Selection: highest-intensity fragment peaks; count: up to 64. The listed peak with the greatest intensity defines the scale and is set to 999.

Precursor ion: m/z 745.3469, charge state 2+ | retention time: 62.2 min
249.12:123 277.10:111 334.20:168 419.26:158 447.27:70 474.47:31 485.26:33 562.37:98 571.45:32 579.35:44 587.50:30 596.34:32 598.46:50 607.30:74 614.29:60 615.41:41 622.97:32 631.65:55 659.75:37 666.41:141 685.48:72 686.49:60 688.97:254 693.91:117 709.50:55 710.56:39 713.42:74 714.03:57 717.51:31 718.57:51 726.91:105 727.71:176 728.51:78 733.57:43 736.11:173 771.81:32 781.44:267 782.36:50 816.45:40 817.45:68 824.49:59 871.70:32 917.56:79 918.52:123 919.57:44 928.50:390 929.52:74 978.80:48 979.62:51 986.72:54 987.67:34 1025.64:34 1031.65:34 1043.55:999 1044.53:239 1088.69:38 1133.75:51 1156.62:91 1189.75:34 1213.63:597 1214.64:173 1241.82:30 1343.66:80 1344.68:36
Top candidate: LYGIDFDSM(+15.99)DAVK (near certain)
Monoisotopic mass: 1488.6806 Da
Precursor error: -0.9 ppm
Intensity explained: 65%
Bond coverage: 9 of 12
Observed mass: 1488.679 Da
Order not shown by the fragments: M9-V12
Interpreted peaks: 1043.55 -> y9; 1213.63 -> y11; 928.50 -> y8; 781.44 -> y7; 688.97 -> y12^2; 1044.53 -> y9 13C; 1214.64 -> y11 13C; 334.20 -> b3; 419.26 -> a4; 666.41 -> y6; 249.12 -> a2; 277.10 -> b2; 562.37 -> b5; 1156.62 -> y10; 1343.66 -> b12; 607.30 -> y11^2; 929.52 -> y8 13C; 447.27 -> b4; 824.49 -> b7; 709.50 -> b6; 782.36 -> y7 13C; 579.35 -> y5; 1344.68 -> b12 13C

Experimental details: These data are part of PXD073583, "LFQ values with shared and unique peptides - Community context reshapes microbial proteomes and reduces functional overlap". Synthetic consortia of gut-derived bacteria were grown as single cultures, pairwise cultures and four-member communities in YCFA medium with wheat straw fiber or fructose as the carbon source. Proteomes of cell pellets and supernatants were profiled to test how community partners, versus carbon source, shape each species' protein abundance and functional overlap. Sample details: medium: YCFA medium. Protease used: trypsin. Tandem mass spectra were obtained by CID. Fragments were measured at unit resolution, so match them within 0.5 m/z.